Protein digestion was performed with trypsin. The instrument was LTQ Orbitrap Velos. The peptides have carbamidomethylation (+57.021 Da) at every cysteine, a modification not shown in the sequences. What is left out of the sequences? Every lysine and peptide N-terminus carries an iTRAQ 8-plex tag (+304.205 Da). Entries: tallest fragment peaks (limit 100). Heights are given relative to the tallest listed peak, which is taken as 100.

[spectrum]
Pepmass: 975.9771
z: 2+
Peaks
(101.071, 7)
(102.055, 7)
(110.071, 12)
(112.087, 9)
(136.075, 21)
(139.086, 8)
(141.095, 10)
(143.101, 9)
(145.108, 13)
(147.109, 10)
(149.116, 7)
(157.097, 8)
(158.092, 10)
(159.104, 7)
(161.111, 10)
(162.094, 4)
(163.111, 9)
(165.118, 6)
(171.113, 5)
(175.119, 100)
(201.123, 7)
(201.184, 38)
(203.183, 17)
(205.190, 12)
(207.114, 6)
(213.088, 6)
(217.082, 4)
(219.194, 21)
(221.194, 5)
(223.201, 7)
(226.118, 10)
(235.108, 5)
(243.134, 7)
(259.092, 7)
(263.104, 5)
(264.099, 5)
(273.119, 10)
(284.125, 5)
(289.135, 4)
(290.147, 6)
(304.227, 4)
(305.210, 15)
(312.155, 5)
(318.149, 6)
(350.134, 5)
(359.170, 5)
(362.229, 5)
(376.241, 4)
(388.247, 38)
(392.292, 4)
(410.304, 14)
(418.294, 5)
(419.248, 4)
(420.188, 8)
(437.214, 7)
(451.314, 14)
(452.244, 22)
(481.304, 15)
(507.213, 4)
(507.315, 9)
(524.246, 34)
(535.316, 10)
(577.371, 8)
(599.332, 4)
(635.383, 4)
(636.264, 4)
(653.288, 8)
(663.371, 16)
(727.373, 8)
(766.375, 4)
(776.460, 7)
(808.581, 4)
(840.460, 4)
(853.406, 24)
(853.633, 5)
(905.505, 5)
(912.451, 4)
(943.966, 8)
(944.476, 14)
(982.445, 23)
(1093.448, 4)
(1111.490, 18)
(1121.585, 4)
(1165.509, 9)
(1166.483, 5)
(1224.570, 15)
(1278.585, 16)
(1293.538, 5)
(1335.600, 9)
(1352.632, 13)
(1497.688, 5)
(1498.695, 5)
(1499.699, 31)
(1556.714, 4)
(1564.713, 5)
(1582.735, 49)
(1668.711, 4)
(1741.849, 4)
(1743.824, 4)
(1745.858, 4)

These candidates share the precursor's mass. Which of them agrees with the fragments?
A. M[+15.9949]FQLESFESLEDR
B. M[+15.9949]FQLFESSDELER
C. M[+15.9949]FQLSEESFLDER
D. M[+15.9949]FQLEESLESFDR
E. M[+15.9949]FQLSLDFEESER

Select D (M[+15.9949]FQLEESLESFDR).

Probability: 99%
Interpreted peaks: 101.071 -> imm. Q, 102.055 -> imm. E, 112.087 -> imm. R-NH3, 158.092 -> y1-NH3, 175.119 -> y1, 273.119 -> y2-NH3, 290.147 -> y2, 305.210 -> cleaved tag, 350.134 -> int SFD, 420.188 -> y3-NH3, 437.214 -> y3, 452.244 -> b1, 507.213 -> y4-NH3, 524.246 -> y4, 535.316 -> b2-CH4SO, 636.264 -> y5-NH3, 653.288 -> y5, 727.373 -> b3, 766.375 -> y6, 776.460 -> b4-CH4SO, 840.460 -> b4, 853.406 -> y7, 905.505 -> b5-CH4SO, 982.445 -> y8, 1111.490 -> y9, 1121.585 -> b7-CH4SO, 1224.570 -> y10, 1335.600 -> y11-NH3, 1352.632 -> y11, 1499.699 -> y12